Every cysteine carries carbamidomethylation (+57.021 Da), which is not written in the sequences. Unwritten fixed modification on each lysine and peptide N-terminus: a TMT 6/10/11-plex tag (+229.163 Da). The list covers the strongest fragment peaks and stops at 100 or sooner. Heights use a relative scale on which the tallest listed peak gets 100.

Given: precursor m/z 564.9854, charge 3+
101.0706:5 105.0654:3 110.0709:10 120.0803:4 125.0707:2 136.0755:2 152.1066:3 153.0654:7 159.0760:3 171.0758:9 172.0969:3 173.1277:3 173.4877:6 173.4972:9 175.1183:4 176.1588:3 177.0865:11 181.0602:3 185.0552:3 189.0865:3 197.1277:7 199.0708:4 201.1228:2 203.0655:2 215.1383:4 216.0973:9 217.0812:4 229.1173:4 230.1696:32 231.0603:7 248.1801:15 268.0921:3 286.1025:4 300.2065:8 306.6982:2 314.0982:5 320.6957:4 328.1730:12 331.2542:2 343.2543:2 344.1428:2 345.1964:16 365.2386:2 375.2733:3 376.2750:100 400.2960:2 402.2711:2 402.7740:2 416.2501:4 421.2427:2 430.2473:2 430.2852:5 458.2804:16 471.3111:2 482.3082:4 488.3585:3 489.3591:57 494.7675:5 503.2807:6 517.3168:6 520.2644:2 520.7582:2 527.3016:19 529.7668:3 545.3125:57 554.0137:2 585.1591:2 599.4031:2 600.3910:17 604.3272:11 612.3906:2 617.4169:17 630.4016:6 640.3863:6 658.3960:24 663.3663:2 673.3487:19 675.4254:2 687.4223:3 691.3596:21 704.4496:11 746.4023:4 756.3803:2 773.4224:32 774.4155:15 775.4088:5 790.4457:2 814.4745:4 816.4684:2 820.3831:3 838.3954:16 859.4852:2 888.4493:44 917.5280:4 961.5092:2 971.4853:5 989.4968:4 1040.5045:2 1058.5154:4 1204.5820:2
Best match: DLSIDDTSQIK, confident, 99%
Modified residues: only the fixed ones
Chemical formula: C67[13C]8H127N15[15N]2O26
Theoretical neutral mass: 1691.9347 Da
Intensity explained: 63%
Bonds covered: 10 of 10
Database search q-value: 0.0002
Precursor neutral mass: 1691.934 Da
Residues the ladder does not order: none
Fragment matches: 376.2750 (y1+) | 489.3591 (y2+) | 545.3125 (b3+) | 888.4493 (b6+) | 773.4224 (b5+) | 230.1696 (intact tag) | 658.3960 (b4+) | 527.3016 (b3-H2O+) | 617.4169 (y3+) | 600.3910 (y3-NH3+) | 458.2804 (b2+) | 345.1964 (b1+) | 704.4496 (y4+) | 171.0758 (internal TS-H2O) | 216.0973 (internal SQ) | 231.0603 (internal DD) | 640.3863 (b4-H2O+) | 630.4016 (a4+) | 517.3168 (a3+) | 430.2852 (a2+) | 101.0706 (imm Q) | 971.4853 (b7-H2O+) | 217.0812 (internal DT) | 989.4968 (b7+) | 199.0708 (internal DT-H2O) | 229.1173 (internal ID) | 1058.5154 (b8-H2O+) | 687.4223 (y4-NH3+) | 189.0865 (internal TS) | 173.1277 (internal LS-CO) | 203.0655 (internal DD-CO) | 344.1428 (internal IDD) | 1204.5820 (b9+) | 599.4031 (y3-H2O+) | 201.1228 (internal LS)

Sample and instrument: This sample is of Sus scrofa domesticus origin. Experimental condition: strain: Large White; material: myocardial tissue. Proteins were proteolysed with trypsin. Recorded with HCD fragmentation (instrument: Orbitrap Fusion).